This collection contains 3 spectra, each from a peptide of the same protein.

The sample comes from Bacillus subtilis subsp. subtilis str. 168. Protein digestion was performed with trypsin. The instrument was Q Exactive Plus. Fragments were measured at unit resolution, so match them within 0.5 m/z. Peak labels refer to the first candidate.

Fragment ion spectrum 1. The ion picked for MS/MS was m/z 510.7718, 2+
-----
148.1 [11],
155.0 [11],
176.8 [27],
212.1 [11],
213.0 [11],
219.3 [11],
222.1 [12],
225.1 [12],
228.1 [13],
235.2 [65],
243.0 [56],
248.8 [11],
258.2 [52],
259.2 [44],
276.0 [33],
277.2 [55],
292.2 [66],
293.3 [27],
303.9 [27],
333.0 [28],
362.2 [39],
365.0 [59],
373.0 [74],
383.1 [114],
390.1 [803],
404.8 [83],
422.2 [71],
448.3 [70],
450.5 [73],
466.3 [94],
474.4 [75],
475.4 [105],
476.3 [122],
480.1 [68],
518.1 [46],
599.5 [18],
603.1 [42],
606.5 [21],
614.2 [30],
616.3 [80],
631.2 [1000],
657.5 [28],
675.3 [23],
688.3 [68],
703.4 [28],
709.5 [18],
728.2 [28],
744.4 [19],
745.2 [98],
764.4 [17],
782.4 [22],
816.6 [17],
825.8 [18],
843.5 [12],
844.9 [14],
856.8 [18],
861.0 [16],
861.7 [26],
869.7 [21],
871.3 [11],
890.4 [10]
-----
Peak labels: y2 = 276.0, y3 = 390.1, y5 = 616.3, b2 = 277.2, b3 = 404.8, b4 = 518.1, b5 = 631.2, b6 = 745.2, y3-NH3 = 373.0, b5-NH3 = 614.2, b6-NH3 = 728.2
First choice: IYQLLNQE
Est. probability: 0.98
Close rivals: none

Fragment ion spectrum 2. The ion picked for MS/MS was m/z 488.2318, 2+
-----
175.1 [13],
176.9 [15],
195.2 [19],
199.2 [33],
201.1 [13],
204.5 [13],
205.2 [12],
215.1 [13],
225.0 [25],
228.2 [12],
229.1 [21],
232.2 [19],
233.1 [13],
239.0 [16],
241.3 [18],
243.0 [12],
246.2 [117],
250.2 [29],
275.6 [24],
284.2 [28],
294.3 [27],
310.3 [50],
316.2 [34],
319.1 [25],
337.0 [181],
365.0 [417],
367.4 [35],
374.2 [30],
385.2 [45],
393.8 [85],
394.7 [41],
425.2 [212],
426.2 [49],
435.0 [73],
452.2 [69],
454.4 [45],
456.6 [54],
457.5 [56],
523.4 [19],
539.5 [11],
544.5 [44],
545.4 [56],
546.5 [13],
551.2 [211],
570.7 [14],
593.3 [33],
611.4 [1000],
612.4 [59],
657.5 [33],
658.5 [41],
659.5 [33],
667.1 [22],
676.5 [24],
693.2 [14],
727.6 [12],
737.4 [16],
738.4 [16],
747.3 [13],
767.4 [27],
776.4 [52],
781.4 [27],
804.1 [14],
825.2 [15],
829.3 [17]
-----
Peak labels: y2 = 310.3, y3 = 425.2, y4 = 611.4, y6 = 767.4, b4 = 365.0, b5 = 551.2, y4-H2O = 593.3, y3 isotope = 426.2, y4 isotope = 612.4
First choice: (pyro)-QPGVWDYK
Est. probability: 0.90
Close rivals: none

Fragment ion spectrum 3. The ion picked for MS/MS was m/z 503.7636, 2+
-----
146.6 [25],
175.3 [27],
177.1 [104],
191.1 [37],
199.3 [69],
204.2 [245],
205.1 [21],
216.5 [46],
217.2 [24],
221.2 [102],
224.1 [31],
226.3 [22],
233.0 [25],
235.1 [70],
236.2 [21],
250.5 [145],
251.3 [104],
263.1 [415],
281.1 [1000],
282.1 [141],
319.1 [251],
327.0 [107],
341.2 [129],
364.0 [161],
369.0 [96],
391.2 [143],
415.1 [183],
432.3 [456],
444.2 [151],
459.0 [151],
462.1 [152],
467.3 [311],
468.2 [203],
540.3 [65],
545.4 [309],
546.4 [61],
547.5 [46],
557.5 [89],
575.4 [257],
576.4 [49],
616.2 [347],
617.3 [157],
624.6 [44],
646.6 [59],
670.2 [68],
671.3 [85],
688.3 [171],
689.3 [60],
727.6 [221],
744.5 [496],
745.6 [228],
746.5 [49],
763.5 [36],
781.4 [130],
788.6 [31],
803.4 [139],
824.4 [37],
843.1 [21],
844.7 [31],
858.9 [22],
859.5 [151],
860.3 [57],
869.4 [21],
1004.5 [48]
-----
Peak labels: y2 = 204.2, y3 = 319.1, y4 = 432.3, y5 = 545.4, y6 = 616.2, y7 = 744.5, y8 = 859.5, b2 = 263.1, b3 = 391.2, b5 = 575.4, b6 = 688.3, b7 = 803.4, b4-H2O = 444.2, b6-NH3 = 671.3, a2 = 235.1, y5 isotope = 546.4, b5 isotope = 576.4, y6 isotope = 617.3, b6 isotope = 689.3, y7 isotope = 745.6
First choice: FDQALIDGK
Est. probability: 0.99
Close rivals: none

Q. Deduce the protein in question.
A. Putative penicillin-binding protein PbpX (pbpX, O31773).

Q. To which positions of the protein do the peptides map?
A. QPGVWDYK (211-218), FDQALIDGK (304-312), IYQLLNQE (384-391).

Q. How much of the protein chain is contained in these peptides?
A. Covered: 25 of 391 residues = 6%.